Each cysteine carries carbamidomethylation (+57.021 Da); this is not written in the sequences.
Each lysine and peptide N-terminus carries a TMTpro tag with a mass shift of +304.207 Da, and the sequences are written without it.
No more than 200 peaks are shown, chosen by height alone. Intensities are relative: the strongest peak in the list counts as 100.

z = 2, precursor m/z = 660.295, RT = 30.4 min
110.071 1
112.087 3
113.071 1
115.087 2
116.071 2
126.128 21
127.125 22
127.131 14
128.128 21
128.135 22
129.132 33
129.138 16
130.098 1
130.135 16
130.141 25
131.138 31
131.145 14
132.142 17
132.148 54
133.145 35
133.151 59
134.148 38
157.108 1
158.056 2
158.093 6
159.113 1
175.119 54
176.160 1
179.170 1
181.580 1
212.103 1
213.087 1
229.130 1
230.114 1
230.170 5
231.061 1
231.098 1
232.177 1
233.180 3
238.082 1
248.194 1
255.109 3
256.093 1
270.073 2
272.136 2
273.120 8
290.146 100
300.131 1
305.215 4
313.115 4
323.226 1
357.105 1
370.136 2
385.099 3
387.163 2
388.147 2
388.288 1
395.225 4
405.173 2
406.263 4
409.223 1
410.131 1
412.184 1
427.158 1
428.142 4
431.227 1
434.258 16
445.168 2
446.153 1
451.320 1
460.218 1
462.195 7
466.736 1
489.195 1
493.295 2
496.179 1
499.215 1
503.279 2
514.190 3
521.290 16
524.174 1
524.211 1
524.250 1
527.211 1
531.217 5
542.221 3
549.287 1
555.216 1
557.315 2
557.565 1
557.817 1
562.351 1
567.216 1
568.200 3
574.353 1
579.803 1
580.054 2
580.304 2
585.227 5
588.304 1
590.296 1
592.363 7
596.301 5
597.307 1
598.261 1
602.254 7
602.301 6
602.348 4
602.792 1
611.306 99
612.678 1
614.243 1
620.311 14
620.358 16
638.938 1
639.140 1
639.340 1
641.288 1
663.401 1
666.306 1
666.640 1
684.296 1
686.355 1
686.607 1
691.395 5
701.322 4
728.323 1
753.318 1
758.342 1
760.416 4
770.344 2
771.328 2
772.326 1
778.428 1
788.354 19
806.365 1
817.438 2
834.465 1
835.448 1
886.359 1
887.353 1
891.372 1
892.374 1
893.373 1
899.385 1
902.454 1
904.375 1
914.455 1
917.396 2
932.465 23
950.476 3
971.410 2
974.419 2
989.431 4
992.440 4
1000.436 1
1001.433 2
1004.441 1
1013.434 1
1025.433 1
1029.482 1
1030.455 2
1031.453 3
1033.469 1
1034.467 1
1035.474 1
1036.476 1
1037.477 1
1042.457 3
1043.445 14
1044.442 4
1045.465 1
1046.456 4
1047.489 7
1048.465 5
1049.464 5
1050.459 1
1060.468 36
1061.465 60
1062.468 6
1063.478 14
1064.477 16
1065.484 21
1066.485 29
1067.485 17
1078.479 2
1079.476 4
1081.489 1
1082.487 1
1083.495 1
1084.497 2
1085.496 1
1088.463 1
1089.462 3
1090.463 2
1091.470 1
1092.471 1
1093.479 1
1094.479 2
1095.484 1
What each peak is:
* 175.119 = y1 +R
* 290.146 = y2 +D
* 405.173 = y3 +D
* 462.195 = y4 +G
* 434.258 = b1 +E
* 521.290 = b2 +S
* 620.358 = b3 +V
* 691.395 = b4 +A
* 157.108 = y1-18
* 158.093 = y1-17
* 272.136 = y2-18
* 273.120 = y2-17
* 387.163 = y3-18
* 388.147 = y3-17
* 445.168 = y4-17
* 531.217 = y5-98
* 602.254 = y6-98
* 701.322 = y7-98
* 788.354 = y8-98
* 503.279 = b2-18
* 602.348 = b3-18
* 760.416 = b5-98
* 817.438 = b6-98
* 932.465 = b7-98
* 1047.489 = b8-98
* 406.263 = a1
* 493.295 = a2
* 592.363 = a3
* 663.401 = a4
* 611.306 = precursor-98^2
* 231.061 = internal DD
* 112.087 = R-17 immonium
* 305.215 = intact tag
* 126.128 = tag reporter
* 127.125 = tag reporter
* 127.131 = tag reporter
* 128.128 = tag reporter
* 128.135 = tag reporter
* 129.132 = tag reporter
* 129.138 = tag reporter
* 130.135 = tag reporter
* 130.141 = tag reporter
* 131.138 = tag reporter
* 131.145 = tag reporter
* 132.142 = tag reporter
* 132.148 = tag reporter
* 133.145 = tag reporter
* 133.151 = tag reporter
* 134.148 = tag reporter
Putative peptide: ESVAS(+79.97)GDDR
Probability: 99%
PTMs: phosphorylation on S5 | Monoisotopic mass: 1318.5727 Da | Matched intensity: 66% | Bonds covered: 8 of 8 | Protein: Microtubule-associated protein 1B (MAP1B, P46821) | Species: Homo sapiens | Order not fixed by the main ion series: none

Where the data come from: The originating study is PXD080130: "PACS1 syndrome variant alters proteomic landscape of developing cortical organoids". Organism(s): Homo sapiens. Recorded for this sample: material: cortical organoids. Digestion was done with trypsin. Instrument: Orbitrap Fusion Lumos; fragmentation: HCD.